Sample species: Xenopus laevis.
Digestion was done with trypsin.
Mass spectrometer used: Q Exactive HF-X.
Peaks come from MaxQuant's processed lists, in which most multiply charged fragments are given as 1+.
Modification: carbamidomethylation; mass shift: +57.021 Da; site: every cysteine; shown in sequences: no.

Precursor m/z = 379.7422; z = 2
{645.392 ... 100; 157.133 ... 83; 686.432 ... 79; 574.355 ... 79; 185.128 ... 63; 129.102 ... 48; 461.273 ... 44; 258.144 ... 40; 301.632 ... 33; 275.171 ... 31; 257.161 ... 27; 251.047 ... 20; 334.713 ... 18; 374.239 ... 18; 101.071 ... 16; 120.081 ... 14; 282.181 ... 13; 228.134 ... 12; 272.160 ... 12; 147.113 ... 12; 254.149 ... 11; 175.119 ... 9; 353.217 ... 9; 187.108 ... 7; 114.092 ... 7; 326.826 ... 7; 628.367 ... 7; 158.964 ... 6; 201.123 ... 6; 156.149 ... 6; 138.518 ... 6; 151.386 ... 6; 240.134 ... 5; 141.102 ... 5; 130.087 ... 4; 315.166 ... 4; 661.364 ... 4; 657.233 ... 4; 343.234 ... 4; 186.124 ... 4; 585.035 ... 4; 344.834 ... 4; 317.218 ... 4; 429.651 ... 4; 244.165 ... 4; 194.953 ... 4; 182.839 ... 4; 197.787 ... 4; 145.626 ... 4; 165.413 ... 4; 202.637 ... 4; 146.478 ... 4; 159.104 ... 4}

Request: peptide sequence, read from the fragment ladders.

The neutral mass of the precursor (m/z 379.7422, 2+) is 757.470 Da.

In the y series, reading runs from the C-terminus and begins at water plus a proton (19.018):
y1 147.113: +128.095 = K
y2 275.171: +128.058 = Q
y3 374.239: +99.068 = V
y4 461.273: +87.034 = S
y5 574.355: +113.082 = L/I
y6 645.392: +71.037 = A
Final y -> MH+: 113.09 = L/I

The assignment is IALSVQK, and calculation gives its mass as 757.470 Da. The steps do not tell L from I, so the letters chosen there are not shown by the ladders.

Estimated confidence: near certain, 99%
Ion assignments: 101.071 = immonium Q, 129.102 = y1-H2O, 130.087 = y1-NH3, 147.113 = y1, 157.133 = a2, 185.128 = b2, 187.108 = internal SV, 201.123 = internal LS, 228.134 = internal VQ, 254.149 = internal ALS-H2O, 257.161 = y2-H2O, 258.144 = y2-NH3, 272.160 = internal ALS, 275.171 = y2, 315.166 = internal SVQ, 374.239 = y3, 461.273 = y4, 574.355 = y5, 628.367 = y6-NH3, 645.392 = y6